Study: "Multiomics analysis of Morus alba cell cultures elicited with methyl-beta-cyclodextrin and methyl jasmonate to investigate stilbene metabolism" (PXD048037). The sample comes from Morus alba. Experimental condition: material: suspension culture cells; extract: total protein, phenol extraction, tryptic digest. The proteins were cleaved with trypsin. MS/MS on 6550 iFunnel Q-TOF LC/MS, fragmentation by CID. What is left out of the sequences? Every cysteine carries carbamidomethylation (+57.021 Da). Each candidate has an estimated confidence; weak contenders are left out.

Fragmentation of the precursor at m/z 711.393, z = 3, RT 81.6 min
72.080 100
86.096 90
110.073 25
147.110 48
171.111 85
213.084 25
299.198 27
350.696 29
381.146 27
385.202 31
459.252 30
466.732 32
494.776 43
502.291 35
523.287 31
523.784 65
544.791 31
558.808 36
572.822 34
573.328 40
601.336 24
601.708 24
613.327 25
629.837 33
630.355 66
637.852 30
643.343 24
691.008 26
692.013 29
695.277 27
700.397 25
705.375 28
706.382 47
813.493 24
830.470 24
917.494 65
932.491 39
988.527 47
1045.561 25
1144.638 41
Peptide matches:
* AVGVEHIPELVASSIQNIQK - 0.99
Modifications: none
Elemental formula: C94H158N26O30
Matched intensity: 63%
Bond coverage: 10 of 19
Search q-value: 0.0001
Neutral mass: 2131.157 Da
Peak assignments: Imm-V at 72.080 | Imm-L/I at 86.096 | Imm-H at 110.073 | y1 at 147.110 | b2 at 171.111 | y8^2+ at 459.252 | y9^2+ at 494.776 | y4 at 502.291 | b10^2+ at 523.287 | b11^2+ at 572.822 | b11^2+ 13C at 573.328 | y5-17 at 613.327 | y5 at 630.355 | y13-17^2+ at 705.375 | b7 at 706.382 | y7 at 830.470 | y8 at 917.494 | b9 at 932.491 | y9 at 988.527 | b10 at 1045.561 | b11 at 1144.638